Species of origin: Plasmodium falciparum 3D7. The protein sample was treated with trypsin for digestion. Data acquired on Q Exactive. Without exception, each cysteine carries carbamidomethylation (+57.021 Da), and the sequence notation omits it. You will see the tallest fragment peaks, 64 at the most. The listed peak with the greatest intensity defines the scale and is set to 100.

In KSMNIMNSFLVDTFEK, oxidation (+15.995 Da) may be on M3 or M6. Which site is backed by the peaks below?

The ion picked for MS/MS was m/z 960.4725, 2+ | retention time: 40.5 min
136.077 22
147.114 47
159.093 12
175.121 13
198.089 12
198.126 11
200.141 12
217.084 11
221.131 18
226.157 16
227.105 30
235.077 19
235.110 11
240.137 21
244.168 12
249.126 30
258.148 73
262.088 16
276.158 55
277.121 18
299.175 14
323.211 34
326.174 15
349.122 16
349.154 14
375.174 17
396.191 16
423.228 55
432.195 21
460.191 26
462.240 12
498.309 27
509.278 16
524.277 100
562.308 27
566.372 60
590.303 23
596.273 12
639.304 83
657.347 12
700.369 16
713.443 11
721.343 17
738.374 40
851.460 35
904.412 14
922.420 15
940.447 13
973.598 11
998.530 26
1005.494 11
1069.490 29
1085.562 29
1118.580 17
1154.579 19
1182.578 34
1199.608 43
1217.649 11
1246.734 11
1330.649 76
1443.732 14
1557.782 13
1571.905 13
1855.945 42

What is seen for b5 at 590.303, y11 at 1330.649 and y12 at 1443.732 fits M3 and does not fit M6. The modification lies on M3, hence KSM(ox)NIMNSFLVDTFEK.

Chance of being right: 90%
Assigned peaks:
524.277  y4
639.304  y5
1330.649  y11
258.148  y2-H2O
276.158  y2
423.228  y3
147.114  y1
1199.608  y10
738.374  y6
851.460  y7
1182.578  b10
249.126  int(TF)
1085.562  y9
1069.490  b9
562.308  a5
998.530  y8
460.191  b4-NH3
590.303  b5
1154.579  a10
235.077  int(SM(ox))
221.131  int(TF-CO)
277.121  int(FE)
1118.580  b10-CH4SO
375.174  int(M(ox)NI)
721.343  b6
262.088  int(M(ox)N)
349.122  int(SM(ox)N)
922.420  b8
1443.732  y12
904.412  b8-H2O
299.175  b3-CH4SO
349.154  int(NSF)
1557.782  y13
462.240  int(NSFL)
657.347  b6-CH4SO
217.084  int(DT)
1217.649  b11-CH4SO
235.110  int(SF)
1005.494  b9-CH4SO
198.126  b2-H2O